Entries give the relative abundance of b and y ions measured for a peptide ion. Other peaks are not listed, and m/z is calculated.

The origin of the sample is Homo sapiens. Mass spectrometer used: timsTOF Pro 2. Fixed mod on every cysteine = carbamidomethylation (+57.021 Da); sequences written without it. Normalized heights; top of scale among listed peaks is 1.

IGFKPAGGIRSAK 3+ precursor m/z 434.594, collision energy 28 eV
<pre>
984.595	0.27 y10
856.500	1.00 y9
759.447	0.17 y8
728.409	0.30 b8
688.410	0.30 y7
671.388	0.15 b7
631.389	0.51 y6
614.366	0.39 b6
594.846	0.51 y12++
492.801	0.43 y10++
461.283	0.14 y4
428.754	0.23 y9++
305.182	0.30 y3
</pre>

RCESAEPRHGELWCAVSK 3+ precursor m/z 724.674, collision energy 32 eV
<pre>
969.939	0.56 b16++
920.404	1.00 b15++
820.404	0.94 y14++
733.293	0.89 b6
720.364	0.62 y12++
711.831	0.79 b12++
564.281	0.39 y5
493.727	0.87 b8++
</pre>

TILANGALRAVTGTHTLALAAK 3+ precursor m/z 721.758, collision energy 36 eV
<pre>
1083.616	0.36 y11
1031.610	0.51 y21++
1009.081	0.31 b21++
982.568	0.25 y10
981.584	0.31 b10
975.068	1.00 y20++
918.526	0.30 y19++
883.008	0.29 y18++
825.986	0.45 y17++
687.440	0.08 y7
641.362	0.23 b7
591.354	0.37 b12++
463.277	0.61 y9++
455.777	0.50 b9++
328.223	0.51 b3
215.139	0.67 b2
</pre>

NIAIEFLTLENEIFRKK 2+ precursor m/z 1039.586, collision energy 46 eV
<pre>
1390.805	0.38 y11
1277.721	0.14 y10
1063.589	0.49 y8
934.547	0.16 y7
902.498	0.45 b8
688.366	0.40 b6
578.377	0.54 y4
541.298	0.37 b5
431.309	0.53 y3
412.255	1.00 b4
228.134	0.66 b2
</pre>